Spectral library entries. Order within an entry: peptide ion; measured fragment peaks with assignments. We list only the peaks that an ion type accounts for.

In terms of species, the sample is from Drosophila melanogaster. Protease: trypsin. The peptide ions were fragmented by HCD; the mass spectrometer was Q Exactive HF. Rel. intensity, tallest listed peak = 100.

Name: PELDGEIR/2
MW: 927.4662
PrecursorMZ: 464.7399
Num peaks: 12
70.066 100 P immonium
84.045 6 E-H2O immonium
86.097 38 L/I immonium
175.119 13 y1
199.108 34 a2
227.103 34 b2
288.202 20 y2
417.248 7 y3
474.269 22 y4
589.296 18 y5
702.379 38 y6
831.424 26 y7
Posterior probability: 99%

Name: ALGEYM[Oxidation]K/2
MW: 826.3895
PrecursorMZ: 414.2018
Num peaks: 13
84.081 4 K-NH3 immonium
86.097 69 L/I immonium
129.103 8 y1-H2O
136.076 9 Y immonium
147.113 8 y1
157.134 100 a2
185.129 17 b2
187.072 5 GE internal
230.150 4 y2-CH4SO
294.151 8 y2
350.133 5 GEY internal
457.210 9 y3
643.275 23 y5
Posterior probability: 95%

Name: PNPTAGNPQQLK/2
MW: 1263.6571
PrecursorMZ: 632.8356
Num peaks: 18
129.103 5 y1-H2O
147.114 10 y1
171.114 7 PT-CO internal
184.109 25 a2
195.077 8 b2-NH3
199.110 9 PT internal
212.104 80 b2
260.197 10 y2
388.256 6 y3
393.180 8 b4-NH3
467.260 6 PQQL internal
521.234 6 b6-NH3
527.290 30 y10^2
613.367 40 y5
784.433 38 y7
855.471 41 y8
956.520 25 y9
1053.573 100 y10
Posterior probability: 99%

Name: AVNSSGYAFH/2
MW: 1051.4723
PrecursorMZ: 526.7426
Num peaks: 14
87.056 21 N immonium
110.072 21 H immonium
120.081 36 F immonium
136.076 14 Y immonium
143.118 100 a2
156.077 51 y1
171.113 39 b2
303.147 33 y2
374.182 12 y3
594.267 19 y5
663.288 13 y6-H2O
681.302 22 y6
768.337 15 y7
882.373 22 y8
Posterior probability: 99%

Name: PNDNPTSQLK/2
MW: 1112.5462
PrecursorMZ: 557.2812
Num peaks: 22
84.082 13 K-NH3 immonium
86.097 16 L/I immonium
129.103 20 y1-H2O
130.087 16 y1-NH3
147.113 18 y1
184.108 10 a2
212.103 37 b2
260.198 14 y2
327.131 27 b3
413.180 8 a4
414.197 11 PTSQ internal
424.148 12 b4-NH3
441.173 22 b4
475.288 23 y4
576.334 13 y5
673.391 100 y6
770.403 9 y7-NH3
787.431 28 y7
854.359 10 b8
902.464 41 y8
999.478 8 y9-NH3
1016.508 55 y9
Posterior probability: 99%

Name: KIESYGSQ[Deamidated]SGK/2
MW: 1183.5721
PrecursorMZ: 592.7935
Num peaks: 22
84.082 70 K-NH3 immonium
86.097 11 L/I immonium
101.108 11 a1
129.103 100 y1-H2O
130.087 7 y1-NH3
147.113 9 y1
186.124 4 y2-H2O
204.134 11 y2
214.192 4 a2
224.175 6 b2-H2O
225.160 4 b2-NH3
242.187 10 b2
291.168 22 y3
353.219 4 b3-H2O
564.261 20 y6
584.282 12 p-NH3^2
727.326 13 y7
814.361 42 y8
894.421 6 b8
925.384 15 y9-H2O
943.405 77 y9
1056.487 36 y10
Posterior probability: 95%